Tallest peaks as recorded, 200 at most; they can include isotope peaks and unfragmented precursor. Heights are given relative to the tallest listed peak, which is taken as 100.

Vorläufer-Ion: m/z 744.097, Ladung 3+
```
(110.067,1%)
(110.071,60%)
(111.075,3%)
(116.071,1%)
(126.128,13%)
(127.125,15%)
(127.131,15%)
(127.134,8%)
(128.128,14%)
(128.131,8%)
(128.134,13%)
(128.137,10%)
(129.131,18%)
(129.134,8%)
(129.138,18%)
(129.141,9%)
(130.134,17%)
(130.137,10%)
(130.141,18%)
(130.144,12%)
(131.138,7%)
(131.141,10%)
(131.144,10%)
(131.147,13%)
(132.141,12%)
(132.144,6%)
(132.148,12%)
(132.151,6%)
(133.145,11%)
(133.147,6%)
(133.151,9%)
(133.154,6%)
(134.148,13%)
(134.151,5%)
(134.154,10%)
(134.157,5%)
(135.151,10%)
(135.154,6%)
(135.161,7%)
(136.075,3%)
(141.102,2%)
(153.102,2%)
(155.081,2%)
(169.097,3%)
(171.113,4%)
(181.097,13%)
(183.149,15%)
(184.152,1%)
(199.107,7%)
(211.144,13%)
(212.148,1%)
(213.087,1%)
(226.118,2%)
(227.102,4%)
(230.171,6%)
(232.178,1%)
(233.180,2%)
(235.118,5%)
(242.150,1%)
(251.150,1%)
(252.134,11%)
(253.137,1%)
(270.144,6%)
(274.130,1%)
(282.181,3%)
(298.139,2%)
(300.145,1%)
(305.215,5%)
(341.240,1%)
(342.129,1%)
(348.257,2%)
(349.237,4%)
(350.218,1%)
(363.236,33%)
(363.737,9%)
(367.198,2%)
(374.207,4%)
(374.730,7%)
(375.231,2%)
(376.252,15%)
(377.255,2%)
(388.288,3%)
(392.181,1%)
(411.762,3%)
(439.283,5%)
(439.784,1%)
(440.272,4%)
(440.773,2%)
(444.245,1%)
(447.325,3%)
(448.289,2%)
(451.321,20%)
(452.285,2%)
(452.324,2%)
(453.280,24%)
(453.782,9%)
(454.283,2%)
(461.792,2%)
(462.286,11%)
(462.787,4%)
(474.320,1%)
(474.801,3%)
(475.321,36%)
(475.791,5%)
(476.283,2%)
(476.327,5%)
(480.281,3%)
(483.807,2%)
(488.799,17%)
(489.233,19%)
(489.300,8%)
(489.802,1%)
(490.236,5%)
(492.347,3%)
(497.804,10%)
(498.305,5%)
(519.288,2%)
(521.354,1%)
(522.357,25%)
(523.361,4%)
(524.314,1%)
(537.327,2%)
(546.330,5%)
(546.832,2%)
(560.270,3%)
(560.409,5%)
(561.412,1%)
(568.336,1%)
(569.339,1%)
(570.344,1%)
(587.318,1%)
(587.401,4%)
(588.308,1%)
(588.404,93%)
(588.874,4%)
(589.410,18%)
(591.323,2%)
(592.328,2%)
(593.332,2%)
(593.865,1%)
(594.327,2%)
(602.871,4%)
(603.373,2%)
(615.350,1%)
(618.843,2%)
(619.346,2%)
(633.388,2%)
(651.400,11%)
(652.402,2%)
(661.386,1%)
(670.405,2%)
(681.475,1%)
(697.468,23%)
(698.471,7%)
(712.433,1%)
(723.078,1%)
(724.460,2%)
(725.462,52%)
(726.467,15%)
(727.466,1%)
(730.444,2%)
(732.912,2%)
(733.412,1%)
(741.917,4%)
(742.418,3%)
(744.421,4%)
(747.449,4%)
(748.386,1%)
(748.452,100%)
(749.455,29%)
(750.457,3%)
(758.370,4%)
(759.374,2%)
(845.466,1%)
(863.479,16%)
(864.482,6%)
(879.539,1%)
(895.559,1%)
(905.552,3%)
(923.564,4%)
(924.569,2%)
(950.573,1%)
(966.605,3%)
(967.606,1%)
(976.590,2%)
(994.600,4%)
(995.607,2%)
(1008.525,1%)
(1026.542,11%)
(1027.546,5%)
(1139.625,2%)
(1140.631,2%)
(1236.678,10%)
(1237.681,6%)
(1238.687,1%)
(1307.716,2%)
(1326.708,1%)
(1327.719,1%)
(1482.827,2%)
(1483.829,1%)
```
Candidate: [TMTpro]-AVLHPTAPLYDPEAK[TMTpro] (prob. 0.99)
Molecular formula: C91[13C]14H166N20[15N]4O28 | Cleavages seen: 14 of 14 | From protein: Mitochondrial Rho GTPase 2 (RHOT2, Q8IXI1) | Species: Homo sapiens | Observed mass: 2229.269 Da | Residues the ladder does not order: none
Matched peaks:
immonium H: 110.071
immonium H isotope: 111.075
reporter: 126.128
reporter: 127.125
reporter: 127.131
reporter: 127.134
reporter: 128.128
reporter: 128.131
reporter: 128.134
reporter: 128.137
reporter: 129.131
reporter: 129.134
reporter: 129.138
reporter: 129.141
reporter: 130.134
reporter: 130.137
reporter: 130.141
reporter: 130.144
reporter: 131.138
reporter: 131.141
reporter: 131.144
reporter: 131.147
reporter: 132.141
reporter: 132.144
reporter: 132.148
reporter: 132.151
reporter: 133.145
reporter: 133.147
reporter: 133.151
reporter: 133.154
reporter: 134.148
reporter: 134.151
reporter: 134.154
reporter: 134.157
reporter: 135.151
reporter: 135.154
reporter: 135.161
immonium Y: 136.075
int(AP-CO): 141.102
int(AP): 169.097
int(PT-CO): 171.113
int(PT-H2O): 181.097
int(PL-CO): 183.149
int(PL-CO) isotope: 184.152
int(PT): 199.107
int(PL): 211.144
int(PL) isotope: 212.148
int(DP): 213.087
int(PE): 227.102
int(HP): 235.118
int(LH): 251.150
int(PTA-H2O): 252.134
int(PTA-H2O) isotope: 253.137
int(PTA): 270.144
int(APL): 282.181
int(PEA): 298.139
whole tag: 305.215
int(DPE): 342.129
a1: 348.257
int(VLH): 350.218
b4++: 363.236
b4++ isotope: 363.737
int(PTAP): 367.198
int(PLY): 374.207
y4++: 374.730
y4++ isotope: 375.231
b1: 376.252
b1 isotope: 377.255
int(LYD): 392.181
b5++: 411.762
a2: 447.325
y1: 451.321
y1 isotope: 452.324
b6-H2O++: 453.280
b6-H2O++ isotope: 453.782
b6-H2O++ 2nd isotope: 454.283
b6++: 462.286
b6++ isotope: 462.787
b2: 475.321
b2 isotope: 476.327
int(PTAPL): 480.281
b7-H2O++: 488.799
int(PLYD): 489.233
b7-H2O++ isotope: 489.300
b7-H2O++ 2nd isotope: 489.802
int(PLYD) isotope: 490.236
b7++: 497.804
b7++ isotope: 498.305
y2: 522.357
y2 isotope: 523.361
b8-H2O++: 537.327
b8++: 546.330
b8++ isotope: 546.832
a3: 560.409
a3 isotope: 561.412
b3: 588.404
b3 isotope: 589.410
b9-H2O++: 593.865
b9++: 602.871
b9++ isotope: 603.373
y8++: 618.843
y8++ isotope: 619.346
y3-H2O: 633.388
y3: 651.400
y3 isotope: 652.402
a4: 697.468
a4 isotope: 698.471
b4: 725.462
b4 isotope: 726.467
b4 2nd isotope: 727.466
y4-H2O: 730.444
b11-H2O++: 732.912
b11-H2O++ isotope: 733.412
b11++: 741.917
b11++ isotope: 742.418
y4: 748.452
y4 isotope: 749.455
y4 2nd isotope: 750.457
y5-H2O: 845.466
y5: 863.479
y5 isotope: 864.482
b6-H2O: 905.552
b6: 923.564
b6 isotope: 924.569
a7: 966.605
a7 isotope: 967.606
b7-H2O: 976.590
b7: 994.600
b7 isotope: 995.607
y6-H2O: 1008.525
y6: 1026.542
y6 isotope: 1027.546
y7: 1139.625
y7 isotope: 1140.631
y8: 1236.678
y8 isotope: 1237.681
y8 2nd isotope: 1238.687
y9: 1307.716
b11: 1482.827
b11 isotope: 1483.829

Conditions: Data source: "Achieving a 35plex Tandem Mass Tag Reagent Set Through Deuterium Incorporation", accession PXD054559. The analysed material came from Homo sapiens. Cell lysis in 8 M urea/EPPS, reduction (TCEP), alkylation (iodoacetamide), chloroform-methanol precipitation, Lys-C/trypsin digestion, TMTpro/TMTproD labelling with bridge channel, pooling, Sep-Pak desalting; Orbitrap Exploris 480 / Eclipse LC-MS/MS. Sample details: material: cells. The peptides result from digestion with trypsin. Fragmentation was done with HCD.